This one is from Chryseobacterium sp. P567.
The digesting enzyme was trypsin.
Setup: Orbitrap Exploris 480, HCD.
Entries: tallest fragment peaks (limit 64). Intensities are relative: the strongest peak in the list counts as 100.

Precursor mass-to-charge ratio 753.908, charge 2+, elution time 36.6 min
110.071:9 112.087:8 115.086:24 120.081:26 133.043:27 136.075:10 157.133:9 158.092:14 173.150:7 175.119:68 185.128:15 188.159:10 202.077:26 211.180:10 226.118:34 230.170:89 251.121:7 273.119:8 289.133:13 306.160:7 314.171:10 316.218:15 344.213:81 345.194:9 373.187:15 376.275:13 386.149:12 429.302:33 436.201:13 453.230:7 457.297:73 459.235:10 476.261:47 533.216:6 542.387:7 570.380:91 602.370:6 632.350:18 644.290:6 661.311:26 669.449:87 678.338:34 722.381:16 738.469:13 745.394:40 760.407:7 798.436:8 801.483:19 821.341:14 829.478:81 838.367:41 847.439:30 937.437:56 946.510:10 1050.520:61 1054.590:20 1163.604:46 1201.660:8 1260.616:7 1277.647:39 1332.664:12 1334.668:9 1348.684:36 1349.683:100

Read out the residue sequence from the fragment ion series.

The precursor sits at m/z 753.908 with charge 2+, so the neutral mass is 1505.801 Da.

From a start of water plus a proton (19.018), the y ions read from the C-terminal end:
y1 175.119: +156.101 = R
y2 306.160: +131.041 = M
y3 453.230: +147.070 = F
y5 678.338: +225.108 = possibly P + Q (order not shown)
y6 838.367: +160.029 = C(+57.02)
y7 937.437: +99.070 = V
y8 1050.520: +113.083 = L/I
y9 1163.604: +113.084 = L/I
The whole peptide (MH+) lies 343.20 above the last y ion, matching N with the terminal +229.16

Take a proton (1.007) as the start and read the b series from the N-terminus:
b1 344.213: +343.206 = N with the terminal +229.16
b2 457.297: +113.084 = L/I
b3 570.380: +113.083 = L/I
b4 669.449: +99.069 = V
b5 829.478: +160.029 = C(+57.02)
b7 1054.590: +225.112 = possibly P + Q (order not shown)
b8 1201.660: +147.070 = F
Whole peptide (MH+, less water) minus the last b ion: 287.14 = possibly M + R, or T + W (order not shown)

Result: [TMT6plex]-NLLVC[Carbamidomethyl]<225.112>FMR, incomplete where a mass is shown. L stands for leucine or isoleucine, which have the same mass.

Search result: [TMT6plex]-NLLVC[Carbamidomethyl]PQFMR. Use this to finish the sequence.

The gap of 225.112 is PQ, calculated 225.111.
Peptide mass: 1505.805 Da (calculated).

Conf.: confident
Peak annotations:
570.380	b3
230.170	tag ion
669.449	b4
344.213	b1
829.478	b5
457.297	b2
175.119	y1
1050.520	y8
937.437	y7
1163.604	y9
838.367	y6
745.394	parent-NH3^2
678.338	y5
226.118	int(PQ)
429.302	a2
133.043	C(cam) immonium
120.081	F immonium
661.311	y5-NH3
1054.590	b7
801.483	a5
316.218	a1
373.187	int(LVC[Carbamidomethyl])
158.092	y1-NH3
821.341	y6-NH3
436.201	y3-NH3
289.133	y2-NH3
386.149	int(C[Carbamidomethyl]PQ)
1201.660	b8
112.087	R-NH3 immonium
542.387	a3
453.230	y3
306.160	y2
533.216	int(C[Carbamidomethyl]PQF)